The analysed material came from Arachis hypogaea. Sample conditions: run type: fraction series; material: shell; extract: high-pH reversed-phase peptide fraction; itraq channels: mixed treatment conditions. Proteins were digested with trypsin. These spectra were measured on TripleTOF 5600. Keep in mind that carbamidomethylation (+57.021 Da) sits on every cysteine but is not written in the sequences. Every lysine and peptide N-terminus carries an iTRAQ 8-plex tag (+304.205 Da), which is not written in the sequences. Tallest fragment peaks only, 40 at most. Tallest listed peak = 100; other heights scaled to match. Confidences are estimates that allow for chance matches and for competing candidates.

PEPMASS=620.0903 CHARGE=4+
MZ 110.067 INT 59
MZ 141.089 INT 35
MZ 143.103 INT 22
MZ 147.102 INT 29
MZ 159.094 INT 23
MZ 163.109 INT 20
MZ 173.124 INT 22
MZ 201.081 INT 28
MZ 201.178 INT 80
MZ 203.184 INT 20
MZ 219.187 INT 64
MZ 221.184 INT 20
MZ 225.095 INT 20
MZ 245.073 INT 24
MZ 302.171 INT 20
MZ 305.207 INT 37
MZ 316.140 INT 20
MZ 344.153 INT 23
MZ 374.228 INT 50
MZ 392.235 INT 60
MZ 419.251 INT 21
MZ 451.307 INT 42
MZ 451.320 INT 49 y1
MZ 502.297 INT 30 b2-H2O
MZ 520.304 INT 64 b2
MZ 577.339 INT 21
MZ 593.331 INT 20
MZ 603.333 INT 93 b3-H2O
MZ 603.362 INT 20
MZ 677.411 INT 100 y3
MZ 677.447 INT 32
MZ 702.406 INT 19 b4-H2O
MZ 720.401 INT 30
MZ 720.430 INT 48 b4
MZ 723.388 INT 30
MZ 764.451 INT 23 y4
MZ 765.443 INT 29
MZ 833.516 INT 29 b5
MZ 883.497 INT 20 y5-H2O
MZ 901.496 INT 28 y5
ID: SQTVIAETVDEVHSPEK - 90%
Elemental formula: C93[13C]14H177N27[15N]2O37; Error: +2.0 ppm; Matched intensity: 35%; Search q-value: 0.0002; Precursor neutral mass: 2476.332 Da; Order not shown by the fragments: S1-Q2, T3-V4, A6-V12, P15-E16